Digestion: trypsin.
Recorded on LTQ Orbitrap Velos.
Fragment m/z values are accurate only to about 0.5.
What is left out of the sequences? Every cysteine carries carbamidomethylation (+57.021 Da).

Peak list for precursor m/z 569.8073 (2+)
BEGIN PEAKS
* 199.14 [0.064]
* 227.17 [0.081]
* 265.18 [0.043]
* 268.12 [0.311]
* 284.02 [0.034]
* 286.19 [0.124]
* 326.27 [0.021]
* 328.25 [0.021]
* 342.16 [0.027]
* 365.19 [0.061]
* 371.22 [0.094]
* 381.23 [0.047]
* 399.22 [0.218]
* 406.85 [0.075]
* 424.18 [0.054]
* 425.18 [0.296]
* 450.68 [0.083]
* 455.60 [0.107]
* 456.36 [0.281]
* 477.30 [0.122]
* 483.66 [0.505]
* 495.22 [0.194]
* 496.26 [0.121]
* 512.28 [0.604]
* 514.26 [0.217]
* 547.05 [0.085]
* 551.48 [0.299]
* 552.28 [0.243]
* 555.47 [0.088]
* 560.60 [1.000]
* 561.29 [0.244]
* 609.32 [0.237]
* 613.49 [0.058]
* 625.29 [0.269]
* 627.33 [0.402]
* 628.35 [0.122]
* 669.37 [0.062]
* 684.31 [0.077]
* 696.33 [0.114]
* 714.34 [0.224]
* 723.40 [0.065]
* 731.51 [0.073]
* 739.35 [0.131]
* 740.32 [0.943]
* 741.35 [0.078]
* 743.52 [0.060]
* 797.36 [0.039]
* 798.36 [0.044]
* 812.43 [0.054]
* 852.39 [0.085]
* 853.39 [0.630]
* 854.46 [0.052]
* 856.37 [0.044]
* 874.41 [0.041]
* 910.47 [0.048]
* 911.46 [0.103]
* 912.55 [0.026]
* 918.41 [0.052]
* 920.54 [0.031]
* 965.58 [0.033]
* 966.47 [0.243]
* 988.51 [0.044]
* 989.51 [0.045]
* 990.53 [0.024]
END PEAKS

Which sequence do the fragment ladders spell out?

Precursor m/z 569.8073 at 2+ works out to 1137.600 Da neutral mass.

y series, reading in from the C-terminus, initial value water plus a proton (19.018):
y2 265.18: +246.16 = a mass that would fit D + M, or F + V, or M(+15.99) + V
y3 425.18: +160.00 = C(+57.02)
y4 512.28: +87.10 = S
y5 625.29: +113.01 = L/I
y6 740.32: +115.03 = D
y7 853.39: +113.07 = L/I
y8 966.47: +113.08 = L/I
Spacing between the final y ion and MH+: 172.14 = a mass that would fit A + T, or D + G

b series, read from the N-terminus, beginning at a proton (1.007):
b? 286.19: +285.18 = a mass that would fit E + R, or V + W
b? 399.22: +113.03 = L/I
b? 514.26: +115.04 = D
b? 627.33: +113.07 = L/I
b? 714.34: +87.01 = S
b? 874.41: +160.07 = C(+57.02)
b? 988.51: +114.10 = N
The last b ion falls 132.09 short of MH+ minus water, which corresponds to unidentified residues

The steps fix {172.14}LLDLSCN{132.09}, where a mass stands for residues that they leave open. I and L are not distinguished.

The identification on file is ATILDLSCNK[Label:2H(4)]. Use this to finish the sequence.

172.14 Da is AT, whose residues add up to 172.085.
132.09 Da is K[Label:2H(4)], whose residues add up to 132.120.
Peptide mass: 1137.600 Da (calculated).

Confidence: 0.99
Peak labels: y2 +NK[Label:2H(4)] 265.18, y3 +C 425.18, y4 +S 512.28, y5 +L 625.29, y6 +D 740.32, y7 +L 853.39, y8 +I 966.47, y8²⁺ 483.66, b3 +ATI 286.19, b4 +L 399.22, b5 +D 514.26, b6 +L 627.33, b7 +S 714.34, b8 +C 874.41, b9 +N 988.51, y4-NH3 495.22, b3-H2O 268.12, b4-H2O 381.23, b6-H2O 609.32, b7-H2O 696.33, b8-H2O 856.37, a4 371.22, precursor-H2O²⁺ 560.60, b6 iso1 628.35, y6 iso1 741.35, y7 iso1 854.46